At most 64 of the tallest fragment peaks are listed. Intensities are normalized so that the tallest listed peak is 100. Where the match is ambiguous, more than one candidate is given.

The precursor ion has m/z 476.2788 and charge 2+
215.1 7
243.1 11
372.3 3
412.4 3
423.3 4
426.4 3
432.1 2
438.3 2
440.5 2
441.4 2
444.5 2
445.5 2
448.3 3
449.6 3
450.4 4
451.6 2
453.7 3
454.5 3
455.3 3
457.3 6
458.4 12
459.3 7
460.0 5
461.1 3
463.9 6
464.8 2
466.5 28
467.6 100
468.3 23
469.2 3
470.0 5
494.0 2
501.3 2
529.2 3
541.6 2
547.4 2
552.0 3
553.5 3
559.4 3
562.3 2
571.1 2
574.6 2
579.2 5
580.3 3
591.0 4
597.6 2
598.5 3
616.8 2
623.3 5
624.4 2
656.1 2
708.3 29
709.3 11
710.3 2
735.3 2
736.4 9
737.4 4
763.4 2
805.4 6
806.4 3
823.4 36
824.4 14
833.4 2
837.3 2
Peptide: KSIAELYK
Estimated probability: 99%
Close rivals: none in contention
Calculated monoisotopic mass: 950.5437 Da
Explained intensity: 40%
Measured neutral mass: 950.543 Da
Stretches of unproven order: A4-E5, L6-K8
Interpreted peaks:
215.1 7 unknown
243.1 11 unknown
372.3 3 unknown
412.4 3 unknown
423.3 4 y3
426.4 3 unknown
432.1 2 unknown
438.3 2 unknown
440.5 2 unknown
441.4 2 unknown
444.5 2 unknown
445.5 2 unknown
448.3 3 unknown
449.6 3 unknown
450.4 4 unknown
451.6 2 unknown
453.7 3 unknown
454.5 3 unknown
455.3 3 unknown
457.3 6 unknown
458.4 12 unknown
459.3 7 unknown
460.0 5 unknown
461.1 3 unknown
463.9 6 unknown
464.8 2 unknown
466.5 28 unknown
467.6 100 precursor-H2O^2+
468.3 23 unknown
469.2 3 unknown
470.0 5 unknown
494.0 2 unknown
501.3 2 a5
529.2 3 b5
541.6 2 unknown
547.4 2 unknown
552.0 3 unknown
553.5 3 unknown
559.4 3 unknown
562.3 2 unknown
571.1 2 unknown
574.6 2 unknown
579.2 5 unknown
580.3 3 unknown
591.0 4 unknown
597.6 2 unknown
598.5 3 unknown
616.8 2 unknown
623.3 5 y5
624.4 2 unknown
656.1 2 unknown
708.3 29 unknown
709.3 11 unknown
710.3 2 unknown
735.3 2 unknown
736.4 9 y6
737.4 4 y6 13C
763.4 2 unknown
805.4 6 unknown
806.4 3 unknown
823.4 36 y7
824.4 14 y7 13C
833.4 2 unknown
837.3 2 unknown

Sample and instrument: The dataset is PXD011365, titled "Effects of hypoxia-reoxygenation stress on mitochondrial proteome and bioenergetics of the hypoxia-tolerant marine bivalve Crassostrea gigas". Source organism: Magallana gigas. Sample details: material: gill mitochondria; extract: phosphoprotein-enriched mitochondrial proteins. The proteins were cleaved with trypsin. Expect fragment mass errors of up to 0.5 m/z.